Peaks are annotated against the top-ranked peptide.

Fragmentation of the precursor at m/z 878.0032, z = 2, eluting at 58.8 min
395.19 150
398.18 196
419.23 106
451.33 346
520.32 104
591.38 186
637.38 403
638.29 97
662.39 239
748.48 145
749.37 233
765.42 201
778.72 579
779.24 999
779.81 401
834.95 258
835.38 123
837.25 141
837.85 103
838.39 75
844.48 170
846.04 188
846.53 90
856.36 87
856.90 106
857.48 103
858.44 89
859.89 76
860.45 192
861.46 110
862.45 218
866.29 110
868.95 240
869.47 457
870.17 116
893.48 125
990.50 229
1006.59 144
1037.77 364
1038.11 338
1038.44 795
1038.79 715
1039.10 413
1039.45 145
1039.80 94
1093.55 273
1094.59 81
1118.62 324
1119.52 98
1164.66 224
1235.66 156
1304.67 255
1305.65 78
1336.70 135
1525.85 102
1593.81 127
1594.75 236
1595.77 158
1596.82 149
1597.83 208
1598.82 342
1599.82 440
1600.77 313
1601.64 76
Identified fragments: 869.47 is precursor-18(2+), 637.38 is y2, 451.33 is y1, 1118.62 is b8, 1093.55 is y6, 1304.67 is b9, 662.39 is b4, 749.37 is b5, 990.50 is b7, 1164.66 is y7, 862.45 is b6, 765.42 is y3, 591.38 is b3, 844.48 is b6-18, 1235.66 is y8, 748.48 is y3-17, 1006.59 is y5, 1336.70 is y9, 893.48 is y4, 419.23 is b1, 520.32 is b2, 1119.52 is b8 isotope, 638.29 is y2 isotope, 1094.59 is y6 isotope, 1305.65 is b9 isotope
Possible identities:
* (+304.21)-NTAASLQQWK(+304.21), almost certain, 99%
Precursor mass error: -3.1 ppm; Backbone bonds with an ion: 9 of 9; Organism: Homo sapiens; Residues whose order the peaks leave open: none

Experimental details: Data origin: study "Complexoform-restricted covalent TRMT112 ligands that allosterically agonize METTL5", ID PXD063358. Source species: Homo sapiens. Recorded for this sample: strain: Ramos; material: cells; extract: streptavidin enrichment of probe-labelled proteins (protein-directed ABPP); method: TMT multiplex, MS3, Orbitrap; multiplexed conditions: DMSO or competitors FWG-1A, FWG-1B, FWG-2A, FWG-2B (50 µM, 3 h) followed by alkyne probes FWG-3A, FWG-3B, FWG-4A, FWG-4B (10 µM, 1 h); fraction: 09. The sample was digested using trypsin. Precursor fragmentation: CID. Fragment tolerance: 0.5 m/z.